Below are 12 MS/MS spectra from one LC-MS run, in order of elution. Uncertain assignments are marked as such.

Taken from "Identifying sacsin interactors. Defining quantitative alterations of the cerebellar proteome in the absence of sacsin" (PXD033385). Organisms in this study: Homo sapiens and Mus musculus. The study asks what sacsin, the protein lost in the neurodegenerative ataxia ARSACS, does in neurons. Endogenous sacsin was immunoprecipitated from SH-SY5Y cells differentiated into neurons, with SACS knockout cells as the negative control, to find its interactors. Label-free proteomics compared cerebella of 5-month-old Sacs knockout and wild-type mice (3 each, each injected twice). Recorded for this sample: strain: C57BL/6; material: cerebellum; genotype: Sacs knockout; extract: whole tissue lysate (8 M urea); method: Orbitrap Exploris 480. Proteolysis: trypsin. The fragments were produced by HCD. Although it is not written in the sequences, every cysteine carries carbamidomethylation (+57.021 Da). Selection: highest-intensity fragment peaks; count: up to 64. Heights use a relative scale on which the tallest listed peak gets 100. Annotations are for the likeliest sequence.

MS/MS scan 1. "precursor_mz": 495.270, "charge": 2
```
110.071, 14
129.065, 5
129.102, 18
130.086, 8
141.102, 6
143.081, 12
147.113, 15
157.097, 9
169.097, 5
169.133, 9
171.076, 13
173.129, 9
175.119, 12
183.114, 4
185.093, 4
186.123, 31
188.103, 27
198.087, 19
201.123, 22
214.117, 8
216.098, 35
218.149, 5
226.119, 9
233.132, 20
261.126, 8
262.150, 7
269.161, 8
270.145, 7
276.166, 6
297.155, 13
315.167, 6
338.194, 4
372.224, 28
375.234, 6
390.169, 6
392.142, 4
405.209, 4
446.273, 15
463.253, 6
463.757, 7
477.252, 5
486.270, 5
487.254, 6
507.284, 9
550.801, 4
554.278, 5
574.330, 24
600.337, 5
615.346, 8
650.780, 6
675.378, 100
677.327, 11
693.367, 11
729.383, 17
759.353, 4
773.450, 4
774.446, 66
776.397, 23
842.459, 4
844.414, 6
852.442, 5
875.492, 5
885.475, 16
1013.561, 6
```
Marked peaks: 175.12 y1 +R, 262.15 y2 +S, 375.23 y3 +L, 446.27 y4 +A, 574.33 y5 +Q, 675.38 y6 +T, 338.19 y6++, 774.45 y7 +V, 875.49 y8 +T, 216.10 b2 +NT, 315.17 b3 +V, 198.09 b2-H2O, 297.16 b3-H2O, 188.10 a2, 486.27 prec-H2O++, 173.13 int TV-CO, 183.11 int TV-H2O, 201.12 int TV
Leading candidate: NTVTQALSR [99%]
PTMs: none
Matched intensity: 47%
Backbone bonds with an ion: 8 of 8

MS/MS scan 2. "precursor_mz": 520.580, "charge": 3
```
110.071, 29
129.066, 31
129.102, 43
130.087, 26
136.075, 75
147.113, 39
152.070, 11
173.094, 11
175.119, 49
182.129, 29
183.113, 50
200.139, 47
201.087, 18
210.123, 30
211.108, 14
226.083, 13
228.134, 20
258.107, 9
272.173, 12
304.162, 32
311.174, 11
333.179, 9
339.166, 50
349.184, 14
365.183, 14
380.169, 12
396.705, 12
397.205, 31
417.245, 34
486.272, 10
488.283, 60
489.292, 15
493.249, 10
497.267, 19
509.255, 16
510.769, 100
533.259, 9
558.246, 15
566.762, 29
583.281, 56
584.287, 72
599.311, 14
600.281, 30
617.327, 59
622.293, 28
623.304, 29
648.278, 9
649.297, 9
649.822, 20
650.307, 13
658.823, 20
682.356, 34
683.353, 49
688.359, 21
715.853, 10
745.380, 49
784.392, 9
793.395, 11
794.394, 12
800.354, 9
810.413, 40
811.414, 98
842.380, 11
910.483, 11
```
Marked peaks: 147.11 y1 +K, 333.18 y3 +AD, 533.26 y5 +AE, 509.26 y9++, 566.76 y10++ +D, 623.30 y11++ +I, 658.82 y12++ +A, 715.85 y13++ +N, 129.10 y1-H2O, 130.09 y1-NH3, 558.25 y10-NH3++, 649.82 y12-H2O++, 650.31 y12-NH3++, 226.08 b2-H2O
Leading candidate: ENAIDRAEQAEADK [45%]; ENALDRAEQAEADK [45%]
I/L variants: identical fragment masses.
Likely interfering peptide: QVQVSFSSR (2+), giving 175.12 y1, 228.13 b2, 349.18 y3, 583.28 y5, 682.36 y6, 810.41 y7

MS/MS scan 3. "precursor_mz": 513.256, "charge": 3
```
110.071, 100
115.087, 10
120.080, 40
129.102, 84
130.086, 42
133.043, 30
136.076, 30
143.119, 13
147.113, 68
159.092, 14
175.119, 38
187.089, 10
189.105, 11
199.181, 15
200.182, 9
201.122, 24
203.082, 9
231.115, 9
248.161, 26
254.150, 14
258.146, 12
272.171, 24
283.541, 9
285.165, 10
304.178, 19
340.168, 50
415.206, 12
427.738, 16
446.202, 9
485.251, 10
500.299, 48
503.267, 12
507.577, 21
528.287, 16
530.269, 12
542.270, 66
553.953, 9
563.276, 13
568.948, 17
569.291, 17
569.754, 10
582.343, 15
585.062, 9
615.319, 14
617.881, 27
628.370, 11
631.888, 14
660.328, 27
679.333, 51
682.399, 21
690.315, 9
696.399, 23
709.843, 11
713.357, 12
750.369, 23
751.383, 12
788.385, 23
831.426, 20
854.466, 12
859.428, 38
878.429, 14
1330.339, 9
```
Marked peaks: 175.12 y1 +R, 485.25 y3 +YF, 542.27 y4 +G, 679.33 y5 +H, 340.17 y5++, 750.37 y6 +A, 878.43 y7 +Q, 304.18 b2 +RF, 201.12 b3++ +P, 500.30 b4 +V, 660.33 b5 +C, 788.39 b6 +Q, 859.43 b7 +A, 831.43 a7, 507.58 prec-NH3+++, 110.07 imm. H, 120.08 imm. F, 133.04 imm. C(cam), 136.08 imm. Y
Leading candidate: RFPVCQAHGYFR [90%]
PTMs: only the fixed ones
Matched intensity: 48%
Backbone bonds with an ion: 9 of 11

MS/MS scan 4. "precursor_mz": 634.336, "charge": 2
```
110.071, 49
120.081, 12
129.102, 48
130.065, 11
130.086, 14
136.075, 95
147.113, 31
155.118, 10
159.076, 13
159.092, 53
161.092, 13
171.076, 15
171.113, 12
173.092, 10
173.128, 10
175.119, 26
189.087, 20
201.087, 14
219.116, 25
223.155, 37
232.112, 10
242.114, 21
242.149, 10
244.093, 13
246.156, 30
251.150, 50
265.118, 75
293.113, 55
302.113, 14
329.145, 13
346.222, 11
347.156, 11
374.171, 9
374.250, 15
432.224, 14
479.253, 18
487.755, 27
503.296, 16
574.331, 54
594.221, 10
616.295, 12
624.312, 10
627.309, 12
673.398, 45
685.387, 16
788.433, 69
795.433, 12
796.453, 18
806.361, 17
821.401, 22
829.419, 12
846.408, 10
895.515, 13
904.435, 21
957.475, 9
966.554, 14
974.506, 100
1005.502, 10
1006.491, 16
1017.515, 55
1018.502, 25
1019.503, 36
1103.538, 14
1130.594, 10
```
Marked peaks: 147.11 y1 +K, 904.44 y9, 1017.52 y10 +I, 1130.59 y11 +L, 251.15 b2 +HL, 821.40 b8, 129.10 y1-H2O, 130.09 y1-NH3, 829.42 y8-H2O, 346.22 b3-H2O, 1103.54 b11-H2O, 223.16 a2, 110.07 imm. H
Leading candidate: HLIGGLDDVSNK [90%]
PTMs: none
Matched intensity: 24%
Backbone bonds with an ion: 5 of 11

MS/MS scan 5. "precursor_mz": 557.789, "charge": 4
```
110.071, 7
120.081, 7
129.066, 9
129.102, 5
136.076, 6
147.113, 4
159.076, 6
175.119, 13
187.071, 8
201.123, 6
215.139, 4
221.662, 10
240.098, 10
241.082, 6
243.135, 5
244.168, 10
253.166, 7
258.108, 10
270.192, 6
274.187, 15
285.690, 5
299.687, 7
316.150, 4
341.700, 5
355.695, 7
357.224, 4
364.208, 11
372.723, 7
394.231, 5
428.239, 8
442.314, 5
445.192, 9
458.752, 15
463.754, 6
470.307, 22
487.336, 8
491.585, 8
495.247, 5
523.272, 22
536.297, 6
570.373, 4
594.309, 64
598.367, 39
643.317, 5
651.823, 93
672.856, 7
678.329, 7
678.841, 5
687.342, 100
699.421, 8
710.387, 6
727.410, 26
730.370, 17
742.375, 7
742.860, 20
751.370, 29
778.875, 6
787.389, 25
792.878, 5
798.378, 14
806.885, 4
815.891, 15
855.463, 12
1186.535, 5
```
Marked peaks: 175.12 y1 +R, 394.23 y7++, 458.75 y8++ +E, 523.27 y9++ +E, 594.31 y11++ +AA, 651.82 y12++ +D, 687.34 y13++ +A, 751.37 y14++ +Q, 815.89 y15++ +E, 270.19 b2 +IR, 357.22 b3 +S, 470.31 b4 +L, 598.37 b5 +Q, 299.69 b5++, 727.41 b6 +E, 364.21 b6++, 855.46 b7 +Q, 428.24 b7++, 463.75 b8++ +A, 678.33 y13-H2O++, 742.86 y14-NH3++, 806.89 y15-H2O++, 253.17 b2-NH3, 710.39 b6-NH3, 355.70 b6-NH3++, 442.31 a4, 570.37 a5, 129.07 int AG, 159.08 int AD-CO, 187.07 int AD, 201.12 int SL, 240.10 int QE-H2O, 258.11 int QE
Leading candidate: IRSLQEQADAAEERAGSLQR [99%]
PTMs: none
Matched intensity: 72%
Backbone bonds with an ion: 12 of 19

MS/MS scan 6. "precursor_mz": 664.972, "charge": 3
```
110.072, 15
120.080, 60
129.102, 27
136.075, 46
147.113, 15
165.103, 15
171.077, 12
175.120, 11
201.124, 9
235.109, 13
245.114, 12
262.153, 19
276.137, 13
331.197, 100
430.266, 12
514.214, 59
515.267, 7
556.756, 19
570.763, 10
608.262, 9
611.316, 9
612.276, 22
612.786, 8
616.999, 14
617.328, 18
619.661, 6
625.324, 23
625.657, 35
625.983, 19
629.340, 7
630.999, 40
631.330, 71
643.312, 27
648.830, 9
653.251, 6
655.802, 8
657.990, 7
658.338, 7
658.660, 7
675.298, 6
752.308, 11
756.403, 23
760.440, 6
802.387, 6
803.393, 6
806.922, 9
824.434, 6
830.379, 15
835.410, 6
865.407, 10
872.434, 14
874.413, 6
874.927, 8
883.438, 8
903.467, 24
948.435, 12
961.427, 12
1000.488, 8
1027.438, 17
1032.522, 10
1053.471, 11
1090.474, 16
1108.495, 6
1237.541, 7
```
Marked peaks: 245.11 y2 +PE, 515.27 y5 +RGG, 643.31 y6 +Q, 756.40 y7 +I, 903.47 y8 +F, 1032.52 y9 +E, 830.38 b7, 961.43 b8 +M, 1090.47 b9 +E, 1237.54 b10 +F, 874.93 b15++, 802.39 a7, 120.08 imm. F
Leading candidate: KPMSQEEMEFIQRGGPE [90%]
PTMs: none
Matched intensity: 21%
Backbone bonds with an ion: 7 of 16

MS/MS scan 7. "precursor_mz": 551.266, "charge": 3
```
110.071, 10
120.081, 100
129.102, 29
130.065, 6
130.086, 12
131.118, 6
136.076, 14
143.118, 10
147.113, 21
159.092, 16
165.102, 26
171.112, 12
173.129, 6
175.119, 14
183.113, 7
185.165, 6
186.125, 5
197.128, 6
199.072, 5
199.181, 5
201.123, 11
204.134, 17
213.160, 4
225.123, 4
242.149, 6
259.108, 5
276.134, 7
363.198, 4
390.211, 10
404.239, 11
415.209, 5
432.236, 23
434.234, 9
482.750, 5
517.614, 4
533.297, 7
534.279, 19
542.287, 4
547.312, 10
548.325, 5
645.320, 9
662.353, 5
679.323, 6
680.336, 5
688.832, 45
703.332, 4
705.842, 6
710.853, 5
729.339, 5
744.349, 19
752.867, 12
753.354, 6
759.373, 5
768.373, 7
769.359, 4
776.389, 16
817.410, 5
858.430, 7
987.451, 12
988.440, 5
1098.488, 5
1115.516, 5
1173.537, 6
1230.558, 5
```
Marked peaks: 147.11 y1 +K, 204.13 y2 +G, 390.21 y3 +W, 645.32 y10++, 688.83 y11++ +S, 752.87 y12++ +Q, 276.13 b2 +FQ, 753.35 b12++, 129.10 y1-H2O, 130.09 y1-NH3, 186.13 y2-H2O, 259.11 b2-NH3, 987.45 b8-NH3, 1115.52 b9-H2O, 744.35 b12-H2O++, 120.08 imm. F, 159.09 imm. W
Leading candidate: FQSWRVEAEEWGK [99%]
PTMs: none
Matched intensity: 47%
Backbone bonds with an ion: 6 of 12

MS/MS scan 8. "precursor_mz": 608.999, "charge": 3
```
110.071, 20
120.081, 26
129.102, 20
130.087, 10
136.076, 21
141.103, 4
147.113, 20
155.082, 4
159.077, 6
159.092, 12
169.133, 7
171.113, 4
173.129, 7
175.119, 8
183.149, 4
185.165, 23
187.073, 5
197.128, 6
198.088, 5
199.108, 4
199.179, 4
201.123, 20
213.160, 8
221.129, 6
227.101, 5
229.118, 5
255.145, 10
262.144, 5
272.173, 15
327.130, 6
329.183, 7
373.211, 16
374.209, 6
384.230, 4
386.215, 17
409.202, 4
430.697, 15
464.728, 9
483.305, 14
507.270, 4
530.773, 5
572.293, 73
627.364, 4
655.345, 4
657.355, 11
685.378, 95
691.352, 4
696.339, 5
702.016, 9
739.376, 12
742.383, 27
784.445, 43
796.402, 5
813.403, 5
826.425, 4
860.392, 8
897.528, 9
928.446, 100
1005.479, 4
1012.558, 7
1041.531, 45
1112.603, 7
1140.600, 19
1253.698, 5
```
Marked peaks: 175.12 y1 +R, 272.17 y2 +P, 386.22 y3 +N, 572.29 y4 +W, 685.38 y5 +I, 784.45 y6 +V, 897.53 y7 +L, 1012.56 y8 +D, 384.23 b4, 483.31 b5 +V, 627.36 b7 +GS, 742.38 b8 +D, 928.45 b10 +AD, 464.73 b10++, 1041.53 b11 +L, 1140.60 b12 +V, 255.15 y2-NH3, 796.40 b9-NH3, 1112.60 a12, 159.08 int DA-CO, 171.11 int VA, 185.17 int LV-CO, 187.07 int DA, 201.12 int DL-CO, 213.16 int LV, 229.12 int DL, 159.09 imm. W
Leading candidate: GRVAVGSDADLVIWNPR [90%]
PTMs: none
Matched intensity: 66%
Backbone bonds with an ion: 12 of 16

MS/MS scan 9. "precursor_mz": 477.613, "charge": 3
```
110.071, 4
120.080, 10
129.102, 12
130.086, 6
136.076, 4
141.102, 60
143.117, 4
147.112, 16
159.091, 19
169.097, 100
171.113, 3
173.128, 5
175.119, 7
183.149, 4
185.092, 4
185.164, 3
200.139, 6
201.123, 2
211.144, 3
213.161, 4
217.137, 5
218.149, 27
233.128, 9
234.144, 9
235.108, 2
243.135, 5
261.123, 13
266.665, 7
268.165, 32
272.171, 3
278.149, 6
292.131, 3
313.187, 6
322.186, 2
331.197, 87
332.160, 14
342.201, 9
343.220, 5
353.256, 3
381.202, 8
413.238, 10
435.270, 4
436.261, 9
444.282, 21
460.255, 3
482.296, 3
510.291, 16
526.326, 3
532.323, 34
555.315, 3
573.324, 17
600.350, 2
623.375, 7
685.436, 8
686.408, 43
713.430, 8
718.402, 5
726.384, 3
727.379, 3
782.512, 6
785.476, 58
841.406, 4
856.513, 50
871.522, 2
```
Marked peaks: 175.12 y1 +R, 322.19 y2 +F, 435.27 y3 +I, 532.32 y4 +P, 266.67 y4++, 718.40 y5 +W, 600.35 b5, 713.43 b6 +L, 685.44 a6, 120.08 imm. F, 159.09 imm. W
Leading candidate: RKVESLWPIFR [90%]
PTMs: none
Matched intensity: 13%
Backbone bonds with an ion: 6 of 10

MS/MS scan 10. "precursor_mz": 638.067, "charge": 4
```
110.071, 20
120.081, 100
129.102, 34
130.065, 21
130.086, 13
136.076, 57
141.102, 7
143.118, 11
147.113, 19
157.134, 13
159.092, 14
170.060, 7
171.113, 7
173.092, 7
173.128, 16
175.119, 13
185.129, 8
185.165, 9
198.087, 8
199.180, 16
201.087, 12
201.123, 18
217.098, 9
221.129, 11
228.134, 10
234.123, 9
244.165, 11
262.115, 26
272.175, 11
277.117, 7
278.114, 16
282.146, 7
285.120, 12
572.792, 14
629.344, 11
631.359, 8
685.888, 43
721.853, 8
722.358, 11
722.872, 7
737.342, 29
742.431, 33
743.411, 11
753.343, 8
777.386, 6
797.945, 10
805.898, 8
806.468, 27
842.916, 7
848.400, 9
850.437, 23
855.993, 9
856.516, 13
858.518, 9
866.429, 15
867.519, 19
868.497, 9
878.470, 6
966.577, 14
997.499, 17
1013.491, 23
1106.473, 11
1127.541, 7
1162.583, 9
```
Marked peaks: 147.11 y1 +K, 867.52 y8, 966.58 y9 +V, 848.40 b8, 1106.47 b10 +EE, 129.10 y1-H2O, 130.09 y1-NH3, 842.92 y15-NH3++, 228.13 int GGL, 110.07 imm. H, 120.08 imm. F
Leading candidate: DGDGRISFEEFCAVVGGLDIHKK [60%]

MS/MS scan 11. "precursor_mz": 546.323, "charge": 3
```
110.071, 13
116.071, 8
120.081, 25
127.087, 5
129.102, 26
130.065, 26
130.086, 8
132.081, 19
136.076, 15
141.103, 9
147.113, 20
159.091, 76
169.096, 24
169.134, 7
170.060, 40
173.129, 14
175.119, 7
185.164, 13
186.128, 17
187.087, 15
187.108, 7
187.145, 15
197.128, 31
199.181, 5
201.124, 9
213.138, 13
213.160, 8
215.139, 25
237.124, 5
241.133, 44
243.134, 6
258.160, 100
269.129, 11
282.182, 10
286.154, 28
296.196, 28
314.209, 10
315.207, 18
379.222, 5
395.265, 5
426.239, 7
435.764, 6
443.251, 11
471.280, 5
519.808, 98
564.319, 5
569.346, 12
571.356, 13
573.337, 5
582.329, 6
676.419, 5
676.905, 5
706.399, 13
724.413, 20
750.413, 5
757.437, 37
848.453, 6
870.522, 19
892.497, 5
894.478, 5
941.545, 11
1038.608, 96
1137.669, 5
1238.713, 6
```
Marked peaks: 147.11 y1 +K, 315.21 y3 +PA, 571.36 y5 +KQ, 757.44 y6 +W, 379.22 y6++, 870.52 y7 +I, 435.76 y7++, 941.55 y8 +A, 471.28 y8++, 1038.61 y9 +P, 519.81 y9++, 1137.67 y10 +V, 569.35 y10++, 1238.71 y11 +T, 676.42 y12++ +I, 286.15 b2 +WV, 129.10 y1-H2O, 130.09 y1-NH3, 201.12 y2-NH3, 426.24 y4-NH3, 258.16 a2, 141.10 int PA-CO, 169.10 int PA, 169.13 int VP-CO, 185.16 int VI-CO, 187.15 int IT-CO, 197.13 int VP, 213.16 int VI, 215.14 int IT, 282.18 int PAI, 296.20 int VIT-H2O, 314.21 int VIT, 724.41 int PAIWKQ, 159.09 imm. W
Leading candidate: WVITVPAIWKQPAK [50%]; WVLTVPAIWKQPAK [50%]
I/L variants: identical fragment masses.

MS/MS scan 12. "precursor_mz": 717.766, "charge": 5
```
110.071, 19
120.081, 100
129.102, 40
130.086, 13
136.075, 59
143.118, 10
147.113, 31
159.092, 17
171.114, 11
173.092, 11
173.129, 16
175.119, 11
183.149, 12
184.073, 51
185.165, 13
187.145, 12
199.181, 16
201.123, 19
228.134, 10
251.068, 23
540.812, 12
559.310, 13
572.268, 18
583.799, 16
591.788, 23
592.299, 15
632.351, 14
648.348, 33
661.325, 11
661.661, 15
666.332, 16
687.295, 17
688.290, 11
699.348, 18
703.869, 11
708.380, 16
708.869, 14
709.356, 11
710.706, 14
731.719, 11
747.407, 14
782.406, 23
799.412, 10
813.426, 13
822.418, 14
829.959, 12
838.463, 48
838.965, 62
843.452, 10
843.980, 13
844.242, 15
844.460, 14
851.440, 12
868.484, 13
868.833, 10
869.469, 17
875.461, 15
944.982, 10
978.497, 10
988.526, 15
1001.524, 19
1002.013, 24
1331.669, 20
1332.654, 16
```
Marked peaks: 175.12 y1 +R, 648.35 y5, 747.41 y6 +V, 875.46 y7 +Q, 1331.67 y11, 666.33 y11++, 572.27 b6, 782.41 b8 +PL, 869.47 b16++, 120.08 b3-H2O++, 159.09 imm. W
Leading candidate: AKGGEEPLPEGLFWLLVTGQMPTEEQVSWLSR [90%]
PTMs: none
Matched intensity: 23%
Backbone bonds with an ion: 8 of 31